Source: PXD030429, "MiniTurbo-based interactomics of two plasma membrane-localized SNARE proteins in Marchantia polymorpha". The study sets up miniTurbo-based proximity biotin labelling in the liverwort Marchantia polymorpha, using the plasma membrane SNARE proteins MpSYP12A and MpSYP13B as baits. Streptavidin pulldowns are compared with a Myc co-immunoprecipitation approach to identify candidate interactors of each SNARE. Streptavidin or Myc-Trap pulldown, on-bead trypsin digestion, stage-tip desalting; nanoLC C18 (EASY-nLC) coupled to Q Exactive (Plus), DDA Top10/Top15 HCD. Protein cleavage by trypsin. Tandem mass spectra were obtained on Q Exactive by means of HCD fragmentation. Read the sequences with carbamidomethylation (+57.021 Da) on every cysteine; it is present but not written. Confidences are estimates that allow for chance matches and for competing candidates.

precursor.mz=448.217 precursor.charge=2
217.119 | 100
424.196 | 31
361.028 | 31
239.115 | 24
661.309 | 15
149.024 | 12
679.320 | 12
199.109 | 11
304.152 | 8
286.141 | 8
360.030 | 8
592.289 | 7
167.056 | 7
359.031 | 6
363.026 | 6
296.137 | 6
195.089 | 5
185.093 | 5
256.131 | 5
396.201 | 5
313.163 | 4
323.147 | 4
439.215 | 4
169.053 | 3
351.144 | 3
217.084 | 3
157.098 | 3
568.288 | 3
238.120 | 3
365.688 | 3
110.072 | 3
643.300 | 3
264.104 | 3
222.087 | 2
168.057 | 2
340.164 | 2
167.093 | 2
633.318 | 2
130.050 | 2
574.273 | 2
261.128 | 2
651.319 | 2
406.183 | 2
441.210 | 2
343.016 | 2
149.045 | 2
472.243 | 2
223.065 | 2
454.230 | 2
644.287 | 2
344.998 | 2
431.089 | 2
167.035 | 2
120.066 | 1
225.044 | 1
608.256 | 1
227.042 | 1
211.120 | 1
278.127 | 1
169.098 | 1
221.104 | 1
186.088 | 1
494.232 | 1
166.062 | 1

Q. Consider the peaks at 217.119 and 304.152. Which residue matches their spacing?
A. The distance between the peaks is 87.033, which fits the residue mass of serine (S), 87.032.

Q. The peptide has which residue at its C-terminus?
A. It is threonine (T).

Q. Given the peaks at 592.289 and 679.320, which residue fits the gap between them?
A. The peaks are 87.031 apart, matching serine (S) with residue mass 87.032.

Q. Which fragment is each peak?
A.
- y1 +T, 120.066
- y2 +P, 217.119
- y3 +S, 304.152
- y5 +PA, 472.243
- b2 +TH, 239.115
- b3 +G, 296.137
- b4 +Q, 424.196
- b5 2+ +P, 261.128
- b6 +A, 592.289
- b7 +S, 679.320
- b7 2+, 340.164
- y2-H2O, 199.109
- y3-H2O, 286.141
- y5-H2O, 454.230
- b2-H2O, 221.104
- b3-H2O, 278.127
- b4-H2O, 406.183
- b6-H2O, 574.273
- b7-H2O, 661.309
- a2, 211.120
- a4, 396.201
- precursor-H2O 2+, 439.215
- int. SP-CO, 157.098
- int. HG-CO, 167.093
- int. PA, 169.098
- int. SP, 185.093
- int. GQ, 186.088
- int. HG, 195.089
- int. PAS-H2O, 238.120
- int. PAS, 256.131
- int. HGQ, 323.147
- Imm-H, 110.072

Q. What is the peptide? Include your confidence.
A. THGQPASPT (confidence 0.99)

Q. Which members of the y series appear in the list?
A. y1, y2, y3 and y5.

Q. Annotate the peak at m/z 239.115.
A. At m/z 239.115: b2, corresponding to the first 2 residues (TH), charge 1+.

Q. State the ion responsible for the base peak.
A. The peak at m/z 217.119 comes from y2, that is, the last 2 residues (PT), charge 1+.

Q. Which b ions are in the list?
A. b2, b3, b4, b5, b6 and b7.